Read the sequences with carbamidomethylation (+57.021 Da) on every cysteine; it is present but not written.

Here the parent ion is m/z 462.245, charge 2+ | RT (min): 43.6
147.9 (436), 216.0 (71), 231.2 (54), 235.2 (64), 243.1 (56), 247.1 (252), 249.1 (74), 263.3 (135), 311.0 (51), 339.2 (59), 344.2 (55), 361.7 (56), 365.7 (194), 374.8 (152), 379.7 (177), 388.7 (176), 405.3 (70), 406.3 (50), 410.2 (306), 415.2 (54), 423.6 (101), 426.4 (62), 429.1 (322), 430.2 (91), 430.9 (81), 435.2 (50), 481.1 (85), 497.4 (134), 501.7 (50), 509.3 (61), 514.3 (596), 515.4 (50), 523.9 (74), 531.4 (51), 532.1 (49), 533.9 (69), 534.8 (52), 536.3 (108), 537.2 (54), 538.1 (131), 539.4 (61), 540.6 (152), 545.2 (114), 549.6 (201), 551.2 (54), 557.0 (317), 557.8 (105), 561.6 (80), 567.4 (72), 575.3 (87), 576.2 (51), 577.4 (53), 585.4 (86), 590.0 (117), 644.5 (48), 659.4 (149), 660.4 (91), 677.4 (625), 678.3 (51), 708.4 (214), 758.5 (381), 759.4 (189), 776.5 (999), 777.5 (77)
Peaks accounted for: 776.5 b7+ | 677.4 b6+ | 514.3 b5+ | 147.9 y1+ | 758.5 b7-H2O+ | 410.2 y3+ | 247.1 y2+ | 708.4 y6+ | 388.7 b7++ | 659.4 b6-H2O+ | 777.5 b7+ M+1 | 216.0 b2+ | 405.3 y7++ | 509.3 y4+ | 344.2 b3+ | 415.2 b4+ | 678.3 b6+ M+1 | 515.4 b5+ M+1
Call: NTKAVYVE
Chance of being right: 99%
Calculated mass: 922.4760 Da; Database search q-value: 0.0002; Species: Schizosaccharomyces pombe

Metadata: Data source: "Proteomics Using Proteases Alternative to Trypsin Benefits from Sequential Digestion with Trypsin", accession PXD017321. The specimen is from Schizosaccharomyces pombe OY26. Experimental condition: strain: oy26; material: whole cell lysate; extract: in-gel digest with GluC. Protease: Glu-C. Instrument: LTQ Orbitrap Elite, CID. MS2 resolution: low (0.5 m/z tolerance).